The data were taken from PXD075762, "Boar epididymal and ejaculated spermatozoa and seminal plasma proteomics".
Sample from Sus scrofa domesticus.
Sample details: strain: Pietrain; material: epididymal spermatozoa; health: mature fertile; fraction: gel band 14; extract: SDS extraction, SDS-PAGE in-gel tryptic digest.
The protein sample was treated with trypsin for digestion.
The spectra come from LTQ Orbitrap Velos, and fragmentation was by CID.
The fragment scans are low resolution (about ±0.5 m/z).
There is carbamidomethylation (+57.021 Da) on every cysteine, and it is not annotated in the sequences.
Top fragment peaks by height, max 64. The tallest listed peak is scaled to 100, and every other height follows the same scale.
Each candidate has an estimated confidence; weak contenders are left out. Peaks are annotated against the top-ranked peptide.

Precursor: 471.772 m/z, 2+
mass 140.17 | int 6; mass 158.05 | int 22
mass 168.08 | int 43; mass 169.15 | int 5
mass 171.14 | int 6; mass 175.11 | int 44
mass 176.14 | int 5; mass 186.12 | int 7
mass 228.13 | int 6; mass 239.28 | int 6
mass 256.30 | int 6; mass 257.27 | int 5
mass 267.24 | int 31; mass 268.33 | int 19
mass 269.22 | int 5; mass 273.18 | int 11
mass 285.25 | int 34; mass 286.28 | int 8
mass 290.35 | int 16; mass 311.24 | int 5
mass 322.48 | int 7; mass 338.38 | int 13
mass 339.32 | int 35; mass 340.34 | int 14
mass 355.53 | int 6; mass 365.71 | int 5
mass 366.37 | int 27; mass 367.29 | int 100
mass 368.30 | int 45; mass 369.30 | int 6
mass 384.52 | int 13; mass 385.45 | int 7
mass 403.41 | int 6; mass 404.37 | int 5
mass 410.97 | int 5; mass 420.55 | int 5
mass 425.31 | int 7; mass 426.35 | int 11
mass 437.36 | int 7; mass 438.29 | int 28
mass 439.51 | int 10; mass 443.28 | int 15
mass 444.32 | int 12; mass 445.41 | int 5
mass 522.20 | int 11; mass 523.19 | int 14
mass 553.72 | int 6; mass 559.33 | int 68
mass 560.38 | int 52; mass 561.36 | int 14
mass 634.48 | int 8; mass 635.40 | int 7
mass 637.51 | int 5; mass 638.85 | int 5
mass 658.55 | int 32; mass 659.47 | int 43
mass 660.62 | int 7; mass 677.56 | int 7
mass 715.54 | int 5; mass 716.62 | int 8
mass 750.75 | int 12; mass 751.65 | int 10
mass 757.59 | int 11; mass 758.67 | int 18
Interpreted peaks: y1 = 175.11 | y2 = 290.35 | y3 = 403.41 | y5 = 559.33 | y6 = 658.55 | y7 = 757.59 | b2 = 186.12 | b3 = 285.25 | b4 = 384.52 | y2-NH3 = 273.18 | y4-NH3 = 443.28 | b2-H2O = 168.08 | b3-H2O = 267.24 | b4-H2O = 366.37 | a2 or y1-NH3 = 158.05
Possible sequences: {"QGVVVGLDR": 0.99}
Modified residues: none
Calculated mass: 941.5294 Da
Backbone bonds with an ion: 6 of 8
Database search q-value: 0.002
Precursor neutral mass: 941.529 Da
Residues whose order the peaks leave open: Q1-G2, V5-G6